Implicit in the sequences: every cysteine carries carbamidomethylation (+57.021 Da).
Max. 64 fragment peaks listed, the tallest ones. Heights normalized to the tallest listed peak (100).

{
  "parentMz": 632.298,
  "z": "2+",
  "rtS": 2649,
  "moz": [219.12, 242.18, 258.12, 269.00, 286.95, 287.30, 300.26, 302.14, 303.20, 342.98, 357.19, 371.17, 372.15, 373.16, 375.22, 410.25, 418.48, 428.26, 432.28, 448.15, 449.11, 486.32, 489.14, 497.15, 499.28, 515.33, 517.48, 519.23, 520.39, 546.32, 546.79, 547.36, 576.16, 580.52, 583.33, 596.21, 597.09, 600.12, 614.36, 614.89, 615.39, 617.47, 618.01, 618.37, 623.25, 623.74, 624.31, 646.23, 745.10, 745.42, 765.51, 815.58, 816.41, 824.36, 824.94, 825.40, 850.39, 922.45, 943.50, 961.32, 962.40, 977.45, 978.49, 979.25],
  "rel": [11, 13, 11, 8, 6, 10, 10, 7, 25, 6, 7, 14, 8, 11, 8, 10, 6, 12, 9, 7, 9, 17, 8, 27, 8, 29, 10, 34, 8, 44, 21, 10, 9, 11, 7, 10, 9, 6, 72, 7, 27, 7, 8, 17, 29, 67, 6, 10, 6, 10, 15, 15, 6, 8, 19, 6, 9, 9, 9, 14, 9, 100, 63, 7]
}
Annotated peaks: {"y2": 303.20, "y4": 519.23, "y5": 618.37, "y6": 765.51, "y8": 977.45, "y9 2+": 546.32, "b5": 499.28, "b6": 646.23, "b7": 745.42, "b9": 961.32, "b3-H2O": 269.00, "b9-H2O": 943.50, "precursor-H2O 2+": 623.74, "y4 isotope": 520.39, "b9 isotope": 962.40, "y8 isotope": 978.49}
ID: ATNPDFVTDQR 0.99
PTMs: none; Intensity explained: 43%; Bond coverage: 6 of 10; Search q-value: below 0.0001; Neutral mass: 1262.581 Da; Order not shown by the fragments: A1-T2, P4-D5, T8-D9, Q10-R11

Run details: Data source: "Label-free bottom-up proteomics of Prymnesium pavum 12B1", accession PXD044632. Species of origin: Prymnesium parvum. The sample: strain: 12B1; material: lyophilized cell pellet; extract: tryptic peptides (urea/SDS lysate). Proteolysis: trypsin. The measurements used Orbitrap Fusion as the mass spectrometer and CID for fragmentation. Low-resolution MS/MS; allow 0.5 m/z on fragment masses.